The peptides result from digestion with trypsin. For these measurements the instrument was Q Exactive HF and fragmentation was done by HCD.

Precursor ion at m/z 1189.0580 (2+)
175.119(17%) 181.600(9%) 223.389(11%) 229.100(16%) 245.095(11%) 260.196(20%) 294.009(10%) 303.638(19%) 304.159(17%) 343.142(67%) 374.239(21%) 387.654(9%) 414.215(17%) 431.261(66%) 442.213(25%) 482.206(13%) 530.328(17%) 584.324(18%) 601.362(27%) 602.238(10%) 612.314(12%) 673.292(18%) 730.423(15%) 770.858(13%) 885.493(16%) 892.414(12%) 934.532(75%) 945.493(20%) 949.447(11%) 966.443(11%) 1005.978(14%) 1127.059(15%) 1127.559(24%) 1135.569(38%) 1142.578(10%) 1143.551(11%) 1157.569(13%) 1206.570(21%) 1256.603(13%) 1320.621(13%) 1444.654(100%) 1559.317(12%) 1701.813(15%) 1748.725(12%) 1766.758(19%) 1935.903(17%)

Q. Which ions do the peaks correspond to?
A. b_3 = 343.142, y_4 = 431.261, y_6 = 601.362, b_4 = 442.213, y_3 = 374.239, y_12 = 1206.570, y_2 = 260.196, y_9 = 945.493, a_6 = 584.324, y_5 = 530.328, y_19 = 1935.903, a_4 = 414.215, b_2 = 229.100, y_13 = 1320.621, b_5-NH3 = 482.206, b_6 = 612.314, y_12-CH4SO = 1142.578

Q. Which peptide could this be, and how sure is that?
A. PMNVGLSETQNGGM(ox)SQEAVGNIK (prob. 99%)

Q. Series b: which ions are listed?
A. b2, b3, b4 and b6.